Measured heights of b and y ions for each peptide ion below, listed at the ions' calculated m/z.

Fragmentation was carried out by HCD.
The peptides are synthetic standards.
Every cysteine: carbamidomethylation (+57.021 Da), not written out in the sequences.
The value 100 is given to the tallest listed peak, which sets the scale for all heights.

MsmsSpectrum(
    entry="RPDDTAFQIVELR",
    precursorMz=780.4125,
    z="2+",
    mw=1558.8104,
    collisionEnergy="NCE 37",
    x=[1403.717, 1385.706, 1306.664, 1272.622, 1191.637, 1143.579, 1076.610, 1044.511, 975.562, 931.427, 904.525, 803.368, 757.457, 702.362, 656.300, 629.398, 585.263, 572.293, 522.759, 516.314, 484.215, 466.217, 417.246, 402.188, 369.188, 288.203, 254.161, 175.119],
    I=[28, 6, 17, 34, 40, 9, 60, 22, 12, 40, 10, 19, 8, 4, 24, 7, 4, 3, 6, 6, 59, 16, 8, 6, 46, 100, 24, 77],
    label=["y12", "b12", "y11", "b11", "y10", "b10", "y9", "b9", "y8", "b8", "y7", "b7", "y6", "y12++", "b6", "y5", "b5", "b10++", "b9++", "y4", "b4", "b8++", "y3", "b7++", "b3", "y2", "b2", "y1"]
)

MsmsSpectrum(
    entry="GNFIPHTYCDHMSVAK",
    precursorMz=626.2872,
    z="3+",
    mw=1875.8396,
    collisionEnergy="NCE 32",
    x=[1445.630, 1348.577, 1211.518, 1110.471, 947.407, 853.395, 787.377, 779.861, 737.306, 723.319, 674.792, 672.350, 671.785, 606.263, 555.739, 535.291, 474.207, 432.224, 404.250, 336.679, 319.140, 317.218, 218.150, 172.072, 147.113],
    I=[3, 3, 31, 13, 8, 3, 4, 7, 1, 100, 34, 13, 3, 13, 3, 8, 1, 3, 12, 4, 82, 5, 15, 66, 12],
    label=["y12", "y11", "y10", "y9", "y8", "y14++", "y7", "y13++", "b12++", "y12++", "y11++", "y6", "b11++", "y10++", "y9++", "y5", "y8++", "b4", "y4", "y6++", "b3", "y3", "y2", "b2", "y1"]
)

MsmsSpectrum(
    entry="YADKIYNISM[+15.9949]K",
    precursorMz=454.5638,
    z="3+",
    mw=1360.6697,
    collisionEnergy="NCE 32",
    x=[1127.577, 1012.550, 884.455, 868.420, 771.371, 754.377, 608.307, 599.810, 591.314, 564.292, 506.778, 494.264, 478.230, 381.180, 350.135, 294.148, 247.636, 235.108, 147.113],
    I=[1, 2, 30, 6, 69, 11, 33, 30, 35, 27, 32, 34, 15, 100, 7, 29, 1, 25, 28],
    label=["y9", "y8", "y7", "b7", "y6", "b6", "y5", "y10++", "b5", "y9++", "y8++", "y4", "b4", "y3", "b3", "y2", "y4++", "b2", "y1"]
)

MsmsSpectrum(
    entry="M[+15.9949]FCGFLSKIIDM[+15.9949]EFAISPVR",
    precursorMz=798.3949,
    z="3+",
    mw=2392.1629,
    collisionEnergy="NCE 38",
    x=[1406.735, 1293.651, 1180.567, 1065.540, 918.504, 789.462, 772.316, 767.919, 659.232, 642.393, 571.356, 512.163, 458.272, 455.142, 371.240, 295.111, 175.119],
    I=[15, 30, 32, 20, 47, 94, 10, 7, 8, 100, 75, 8, 93, 45, 49, 58, 52],
    label=["y12", "y11", "y10", "y9", "y8", "y7", "b6", "y13++", "b5", "y6", "y5", "b4", "y4", "b3", "y3", "b2", "y1"]
)

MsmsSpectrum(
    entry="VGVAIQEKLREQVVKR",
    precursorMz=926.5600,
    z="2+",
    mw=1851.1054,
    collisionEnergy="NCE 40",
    x=[1696.023, 1678.001, 1549.906, 1450.838, 1351.769, 1223.711, 1155.732, 1094.668, 938.567, 877.026, 848.515, 839.504, 825.483, 798.981, 763.462, 758.452, 725.922, 706.920, 676.388, 642.891, 629.409, 578.370, 568.345, 501.351, 440.287, 402.282, 327.203, 303.214, 256.166, 175.119, 157.097],
    I=[3, 15, 3, 3, 6, 4, 2, 5, 4, 4, 5, 5, 3, 3, 4, 15, 2, 3, 4, 6, 15, 17, 2, 5, 5, 6, 41, 11, 58, 100, 18],
    label=["y14", "b15", "b14", "b13", "b12", "b11", "y9", "b10", "b9", "y15++", "y14++", "b15++", "b8", "y13++", "y12++", "y6", "b13++", "y11++", "b12++", "y10++", "y5", "y9++", "b6", "y4", "b5", "y3", "b4", "y2", "b3", "y1", "b2"]
)

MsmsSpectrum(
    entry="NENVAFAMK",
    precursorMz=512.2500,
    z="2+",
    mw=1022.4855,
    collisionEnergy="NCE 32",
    x=[909.450, 780.407, 746.347, 675.310, 666.364, 567.296, 528.241, 496.259, 457.204, 358.136, 349.190, 284.152, 278.153, 244.093, 147.113],
    I=[11, 97, 2, 1, 44, 100, 2, 61, 7, 24, 54, 1, 38, 70, 55],
    label=["y8", "y7", "b7", "b6", "y6", "y5", "b5", "y4", "b4", "b3", "y3", "y5++", "y2", "b2", "y1"]
)

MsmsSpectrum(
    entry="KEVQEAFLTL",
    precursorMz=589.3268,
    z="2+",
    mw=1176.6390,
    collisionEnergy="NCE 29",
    x=[1046.552, 945.504, 832.420, 685.352, 614.314, 523.779, 485.272, 416.714, 357.213, 346.234, 343.179, 258.145, 233.150, 132.102],
    I=[22, 100, 89, 34, 10, 25, 4, 7, 7, 5, 6, 3, 92, 25],
    label=["b9", "b8", "b7", "b6", "b5", "b9++", "b4", "b7++", "b3", "y3", "b6++", "b2", "y2", "y1"]
)

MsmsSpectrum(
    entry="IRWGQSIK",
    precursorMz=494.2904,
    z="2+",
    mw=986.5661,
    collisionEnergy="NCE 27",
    x=[874.489, 841.468, 728.384, 718.388, 641.352, 532.309, 513.293, 475.287, 456.272, 437.748, 421.238, 364.696, 347.229, 321.180, 270.192, 260.197, 147.113],
    I=[3, 94, 84, 28, 24, 5, 5, 2, 2, 8, 4, 20, 13, 5, 15, 21, 100],
    label=["y7", "b7", "b6", "y6", "b5", "y5", "b4", "y4", "b3", "y7++", "b7++", "b6++", "y3", "b5++", "b2", "y2", "y1"]
)